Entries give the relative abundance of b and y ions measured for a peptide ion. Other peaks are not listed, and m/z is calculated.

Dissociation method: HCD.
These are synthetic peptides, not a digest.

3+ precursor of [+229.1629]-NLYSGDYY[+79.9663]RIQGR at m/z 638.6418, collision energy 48
175.1190 31 y1
232.1404 25 y2
315.1957 2 y5^2
344.2131 100 b1
360.1990 22 y3
436.7105 1 y6^2
457.2972 52 b2
473.2831 17 y4
518.2422 6 y7^2
620.3605 10 b3
707.3926 3 b4
764.4140 2 b5
879.4410 10 b6

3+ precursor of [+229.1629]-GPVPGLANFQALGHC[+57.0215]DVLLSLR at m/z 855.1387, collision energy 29
175.1190 11 y1
483.3128 60 b3
488.3191 12 y4
556.7977 69 y9^2
585.3084 21 y10^2
601.4032 12 y5
641.8505 41 y11^2
677.3690 17 y12^2
700.4716 14 y6
794.9435 34 b14^2
814.9325 12 y14^2
821.5082 12 b7
932.4723 33 b16^2
935.5512 40 b8
975.5292 41 y8
982.0065 47 b17^2
1041.0516 28 y19^2
1082.6196 15 b9
1095.0906 13 b19^2
1112.5881 40 y9
1169.6095 100 y10
1281.7153 14 b11
1282.6936 40 y11
1353.7307 17 y12
1394.7993 19 b12
1451.8208 20 b13

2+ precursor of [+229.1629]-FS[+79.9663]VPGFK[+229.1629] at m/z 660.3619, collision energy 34
339.2128 1 y4^2
376.2757 16 y1
377.2386 28 b1
544.2370 9 b2
580.3656 7 y3
643.3054 5 b3
677.4184 100 y4
776.4868 18 y5
944.4481 2 b6

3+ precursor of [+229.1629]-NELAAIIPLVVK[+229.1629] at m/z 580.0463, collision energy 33
376.2757 36 y1
392.7783 40 y5^2
449.3204 3 y6^2
473.2557 4 b2
475.3441 59 y2
574.4125 54 y3
586.3398 8 b3
657.3769 23 b4
687.4966 16 y4
728.4140 95 b5
784.5494 100 y5
841.4981 87 b6
897.6335 2 y6
954.5822 37 b7

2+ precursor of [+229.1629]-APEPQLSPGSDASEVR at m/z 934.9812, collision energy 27
175.1190 15 y1
274.1874 28 y2
301.2073 100 b1
398.2601 3 b2
403.2299 1 y3
490.2620 2 y4
527.3027 57 b3
561.2991 49 y5
624.3555 2 b4
671.8335 25 y13^2
676.3260 2 y6
752.4140 9 b5
784.8812 22 y15^2
865.4981 15 b6
917.4323 31 y9
952.5301 22 b7
1004.4644 19 y10
1117.5483 7 y11
1245.6069 1 y12
1308.6633 19 b11
1342.6598 34 y13
1379.7004 1 b12
1466.7324 1 b13
1471.7023 2 y14
1568.7551 40 y15
1595.7750 7 b14

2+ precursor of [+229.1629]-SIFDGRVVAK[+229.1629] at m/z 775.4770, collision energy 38
317.2022 34 b1
376.2757 75 y1
401.2790 6 y5^2
429.7898 100 y6^2
430.2863 41 b2
447.3128 22 y2
487.3032 5 y7^2
546.3813 18 y3
552.3242 4 b8^2
560.8375 5 y8^2
577.3547 11 b3
587.8427 3 b9^2
645.4497 13 y4
692.3817 53 b4
749.4031 3 b5
858.5723 46 y6
905.5042 8 b6
973.5992 6 y7
1103.6411 7 b8
1120.6676 10 y8
1174.6782 5 b9
1233.7517 4 y9

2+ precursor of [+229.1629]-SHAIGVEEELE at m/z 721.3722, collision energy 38
148.0604 14 y1
261.1445 17 y2
317.2022 13 b1
348.2055 100 b5^2
397.7397 26 b6^2
454.2611 33 b2
462.2610 58 b7^2
525.2983 63 b3
526.7823 41 b8^2
591.3036 12 b9^2
638.3823 42 b4
695.4038 46 b5
794.4722 26 b6
923.5148 15 b7
1052.5574 9 b8
1181.6000 7 b9